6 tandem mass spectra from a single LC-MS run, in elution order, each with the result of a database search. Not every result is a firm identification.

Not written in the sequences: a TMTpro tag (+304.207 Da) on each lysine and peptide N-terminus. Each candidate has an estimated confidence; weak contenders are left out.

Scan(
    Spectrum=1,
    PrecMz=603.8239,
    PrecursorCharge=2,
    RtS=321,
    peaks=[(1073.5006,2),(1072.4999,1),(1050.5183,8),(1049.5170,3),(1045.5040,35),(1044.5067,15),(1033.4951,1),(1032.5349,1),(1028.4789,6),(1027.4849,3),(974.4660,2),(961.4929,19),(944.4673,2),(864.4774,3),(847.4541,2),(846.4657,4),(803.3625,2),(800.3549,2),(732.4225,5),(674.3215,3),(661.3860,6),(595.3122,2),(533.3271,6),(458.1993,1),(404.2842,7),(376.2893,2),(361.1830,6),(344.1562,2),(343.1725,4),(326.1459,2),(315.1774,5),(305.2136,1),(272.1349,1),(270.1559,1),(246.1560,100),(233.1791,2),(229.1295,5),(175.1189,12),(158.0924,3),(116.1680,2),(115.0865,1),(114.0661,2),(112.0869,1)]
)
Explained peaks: y1 = 175.1189; y2 = 246.1560; y3 = 361.1830; y6 = 674.3215; y7 = 803.3625; b1 = 404.2842; b2 = 533.3271; b3 = 661.3860; b4 = 732.4225; b5 = 846.4657; b6 = 961.4929; b7 = 1032.5349; y1-NH3 = 158.0924; y2-NH3 = 229.1295; y3-H2O = 343.1725; y3-NH3 = 344.1562; y4-NH3 = 458.1993; b6-NH3 = 944.4673; a1 = 376.2893; p-NH3++ = 595.3122; immonium R-NH3 = 112.0869; intact tag = 305.2136
Matches:
1) VEQANN(+0.98)AR: 0.99
Precursor mass error: +0.6 ppm | Share of listed intensity explained: 67%

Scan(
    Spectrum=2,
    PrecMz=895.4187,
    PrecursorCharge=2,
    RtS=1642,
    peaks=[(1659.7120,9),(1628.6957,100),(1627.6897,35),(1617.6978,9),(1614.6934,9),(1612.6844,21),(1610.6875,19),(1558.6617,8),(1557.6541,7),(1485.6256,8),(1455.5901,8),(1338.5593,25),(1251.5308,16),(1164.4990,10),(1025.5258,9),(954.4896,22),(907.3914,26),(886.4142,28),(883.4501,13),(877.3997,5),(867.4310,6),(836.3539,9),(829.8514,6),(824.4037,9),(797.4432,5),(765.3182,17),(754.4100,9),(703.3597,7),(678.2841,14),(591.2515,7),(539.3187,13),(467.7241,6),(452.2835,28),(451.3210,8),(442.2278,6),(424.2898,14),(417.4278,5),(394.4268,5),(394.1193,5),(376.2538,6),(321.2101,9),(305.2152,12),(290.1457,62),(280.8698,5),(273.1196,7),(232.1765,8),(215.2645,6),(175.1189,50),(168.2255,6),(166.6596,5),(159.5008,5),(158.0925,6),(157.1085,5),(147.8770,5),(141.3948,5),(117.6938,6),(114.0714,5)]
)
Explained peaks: y1 = 175.1189; y2 = 290.1457; y5 = 591.2515; y6 = 678.2841; y7 = 765.3182; y8 = 836.3539; y9 = 907.3914; y11 = 1164.4990; y12 = 1251.5308; y13 = 1338.5593; b1 = 452.2835; b2 = 539.3187; b4 = 754.4100; b5 = 883.4501; b6 = 954.4896; b7 = 1025.5258; y1-H2O = 157.1085; y1-NH3 = 158.0925; y2-NH3 = 273.1196; a1 = 424.2898; p-H2O++ = 886.4142; intact tag = 305.2152
Matches:
1) FSSQEAASSFGD(-18.01)DR: 0.80
2) FSSQEAASS(-18.01)FGDDR: 0.05
These differ only in where the modification sits.

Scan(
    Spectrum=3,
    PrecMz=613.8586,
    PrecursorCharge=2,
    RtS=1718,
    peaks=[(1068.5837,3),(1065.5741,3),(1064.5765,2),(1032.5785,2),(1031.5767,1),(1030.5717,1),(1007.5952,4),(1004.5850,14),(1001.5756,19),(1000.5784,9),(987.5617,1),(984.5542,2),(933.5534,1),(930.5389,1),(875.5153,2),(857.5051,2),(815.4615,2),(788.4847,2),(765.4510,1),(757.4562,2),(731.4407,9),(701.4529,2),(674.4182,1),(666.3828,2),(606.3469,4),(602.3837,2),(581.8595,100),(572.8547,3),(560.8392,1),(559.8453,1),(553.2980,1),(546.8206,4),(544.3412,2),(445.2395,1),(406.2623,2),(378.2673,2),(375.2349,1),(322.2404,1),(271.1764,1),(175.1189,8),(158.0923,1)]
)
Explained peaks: y1 = 175.1189; y3 = 375.2349; y6 = 674.4182; b1 = 406.2623; b2 = 553.2980; b3 = 666.3828; b4 = 765.4510; y1-NH3 = 158.0923; y2-NH3 = 271.1764; y4-NH3 = 445.2395; y7-CH4SO = 757.4562; b3-CH4SO = 602.3837; b4-CH4SO = 701.4529; b5-CH4SO = 788.4847; b6-CH4SO = 875.5153; a1 = 378.2673; p-CH4SO++ = 581.8595
Matches:
1) TM(+15.99)LVSSLR: 0.90
Precursor mass error: +0.1 ppm | Share of listed intensity explained: 59% | Specificity: one end was not made by the enzyme

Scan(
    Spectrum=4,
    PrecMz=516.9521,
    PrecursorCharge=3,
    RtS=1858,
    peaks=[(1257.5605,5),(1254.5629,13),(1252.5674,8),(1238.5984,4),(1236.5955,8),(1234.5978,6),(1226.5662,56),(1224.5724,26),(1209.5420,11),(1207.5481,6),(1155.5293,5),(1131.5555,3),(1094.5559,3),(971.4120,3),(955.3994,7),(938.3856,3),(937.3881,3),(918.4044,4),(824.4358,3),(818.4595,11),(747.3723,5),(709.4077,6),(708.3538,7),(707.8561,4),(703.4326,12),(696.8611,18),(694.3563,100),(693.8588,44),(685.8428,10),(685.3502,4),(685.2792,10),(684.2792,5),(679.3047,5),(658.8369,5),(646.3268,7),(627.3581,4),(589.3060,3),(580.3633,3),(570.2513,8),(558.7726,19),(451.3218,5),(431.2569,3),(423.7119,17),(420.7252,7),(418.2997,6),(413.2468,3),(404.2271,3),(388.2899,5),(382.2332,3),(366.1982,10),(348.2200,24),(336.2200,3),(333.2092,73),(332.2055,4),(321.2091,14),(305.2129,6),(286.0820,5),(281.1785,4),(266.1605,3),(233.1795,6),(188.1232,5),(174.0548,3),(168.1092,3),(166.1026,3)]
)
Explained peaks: y1 = 451.3218; y2 = 580.3633; y3++ = 366.1982; y4++ = 423.7119; y7 = 1131.5555; b1 = 418.2997; b4 = 703.4326; b5 = 818.4595; intact tag = 305.2129
Matches:
1) IGLDDEEK and a sodium ion in place of a proton (+21.982 Da), position not fixed by the fragments: 0.35

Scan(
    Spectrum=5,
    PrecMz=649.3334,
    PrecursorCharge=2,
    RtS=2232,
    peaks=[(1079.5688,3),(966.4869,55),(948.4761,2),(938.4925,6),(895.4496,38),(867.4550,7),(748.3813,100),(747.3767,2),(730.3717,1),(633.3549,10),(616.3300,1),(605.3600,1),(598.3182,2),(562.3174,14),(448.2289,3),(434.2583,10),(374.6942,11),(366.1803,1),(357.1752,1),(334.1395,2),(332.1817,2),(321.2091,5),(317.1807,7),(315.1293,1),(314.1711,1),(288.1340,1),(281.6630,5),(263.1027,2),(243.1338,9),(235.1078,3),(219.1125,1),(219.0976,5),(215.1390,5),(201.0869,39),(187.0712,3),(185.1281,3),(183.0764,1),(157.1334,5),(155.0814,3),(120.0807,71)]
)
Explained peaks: y2 = 219.0976; y3 = 332.1817; b1 = 434.2583; b2 = 562.3174; b3 = 633.3549; b4 = 748.3813; b5 = 895.4496; b6 = 966.4869; b7 = 1079.5688; y2-H2O = 201.0869; y3-H2O = 314.1711; b3-NH3 = 616.3300; b4-H2O = 730.3717; b6-H2O = 948.4761; a3 = 605.3600; a5 = 867.4550; a6 = 938.4925; internal-AI-CO = 157.1334; internal-AI = 185.1281; internal-AD = 187.0712; internal-IE-CO = 215.1390; internal-FA = 219.1125; internal-DF-CO = 235.1078; internal-IE = 243.1338; internal-DF = 263.1027; internal-QAD = 315.1293; internal-ADF = 334.1395; immonium F = 120.0807
Matches:
1) EQADFAIEA: 0.98
Precursor mass error: +0.0 ppm | Share of listed intensity explained: 90% | Specificity: one end was not made by the enzyme

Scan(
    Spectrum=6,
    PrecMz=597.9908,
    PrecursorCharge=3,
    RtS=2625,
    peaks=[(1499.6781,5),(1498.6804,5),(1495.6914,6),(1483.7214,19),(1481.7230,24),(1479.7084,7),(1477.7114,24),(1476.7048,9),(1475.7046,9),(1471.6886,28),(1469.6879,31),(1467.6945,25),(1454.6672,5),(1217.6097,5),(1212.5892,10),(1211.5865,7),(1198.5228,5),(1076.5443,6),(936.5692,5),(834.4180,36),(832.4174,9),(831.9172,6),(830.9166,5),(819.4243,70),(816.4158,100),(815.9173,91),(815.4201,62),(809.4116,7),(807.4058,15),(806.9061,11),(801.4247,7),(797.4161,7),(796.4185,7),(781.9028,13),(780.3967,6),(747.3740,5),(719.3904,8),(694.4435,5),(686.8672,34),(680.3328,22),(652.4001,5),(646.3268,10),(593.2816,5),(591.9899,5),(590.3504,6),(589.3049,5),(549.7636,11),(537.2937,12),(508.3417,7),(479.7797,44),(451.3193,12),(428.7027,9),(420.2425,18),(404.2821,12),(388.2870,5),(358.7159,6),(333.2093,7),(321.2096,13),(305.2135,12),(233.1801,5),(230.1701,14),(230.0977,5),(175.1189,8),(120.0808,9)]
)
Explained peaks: y1 = 451.3193; y2 = 508.3417; y4 = 694.4435; y6++ = 479.7797; y7++ = 537.2937; y10++ = 686.8672; b1 = 420.2425; b3 = 590.3504; b4 = 719.3904; b5 = 834.4180; p-H2O+++ = 591.9899; intact tag = 305.2135
Matches:
1) DAVEDLESVGK and a sodium ion in place of a proton (+21.982 Da), position not fixed by the fragments: 0.90

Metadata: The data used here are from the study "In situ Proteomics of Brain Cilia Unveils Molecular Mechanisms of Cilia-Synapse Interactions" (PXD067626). This sample is of Mus musculus origin. Digest: trypsin. Fragmentation used: HCD.